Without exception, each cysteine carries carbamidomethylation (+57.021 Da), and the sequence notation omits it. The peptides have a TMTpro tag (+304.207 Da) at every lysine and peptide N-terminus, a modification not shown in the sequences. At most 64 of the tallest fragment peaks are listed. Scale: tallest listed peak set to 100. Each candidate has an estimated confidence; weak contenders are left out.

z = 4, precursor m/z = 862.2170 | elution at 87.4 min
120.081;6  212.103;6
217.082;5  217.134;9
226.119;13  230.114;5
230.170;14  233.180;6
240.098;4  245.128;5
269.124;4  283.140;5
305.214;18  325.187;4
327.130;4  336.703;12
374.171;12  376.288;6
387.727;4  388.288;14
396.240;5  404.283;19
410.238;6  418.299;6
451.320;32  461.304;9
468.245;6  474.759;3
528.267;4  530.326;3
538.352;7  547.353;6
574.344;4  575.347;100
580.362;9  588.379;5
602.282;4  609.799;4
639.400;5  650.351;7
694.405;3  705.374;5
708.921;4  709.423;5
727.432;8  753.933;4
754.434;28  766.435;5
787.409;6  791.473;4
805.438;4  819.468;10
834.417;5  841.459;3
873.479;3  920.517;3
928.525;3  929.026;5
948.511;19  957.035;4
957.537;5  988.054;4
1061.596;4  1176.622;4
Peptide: VGNPFELDTQQGPQVDKEQFEK (firm, 99%)
Chemical formula: C135[13C]21H244N32[15N]6O48; Error: +1.2 ppm; Matched intensity: 66%; Protein match: Aldehyde dehydrogenase X, mitochondrial (Aldh1b1, Q66HF8); Protein positions: 350-371; Species: Rattus norvegicus; Neutral mass: 3444.839 Da
Annotated peaks: 120.081: Imm-F | 212.103: int(NP) | 217.082: int(DT) | 217.134: int(PF-CO) | 226.119: int(PQ) | 230.114: int(TQ) | 245.128: int(PF) | 269.124: int(GNP) | 283.140: int(QGP) | 305.214: cleaved tag | 325.187: int(PQV) | 374.171: int(PFE) | 376.288: a1 | 404.283: b1 | 451.320: y1 | 461.304: b2 | 547.353: a3 | 575.347: b3 | 580.362: y2 | 602.282: int(PFELD) | 708.921: y6^2+ | 709.423: y3-H2O | 727.432: y3 | 766.435: y7^2+ | 791.473: a5 | 805.438: int(DKEQ) | 819.468: b5 | 920.517: a6 | 928.525: y10^2+ | 929.026: y10^2+ M+1 | 948.511: b6 | 957.035: y11^2+ | 957.537: y11^2+ M+1 | 1061.596: b7 | 1176.622: b8

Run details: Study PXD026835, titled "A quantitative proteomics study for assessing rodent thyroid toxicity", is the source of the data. Organism(s): Rattus norvegicus. The digest was prepared with trypsin. Instrument and fragmentation method: Q Exactive HF, HCD.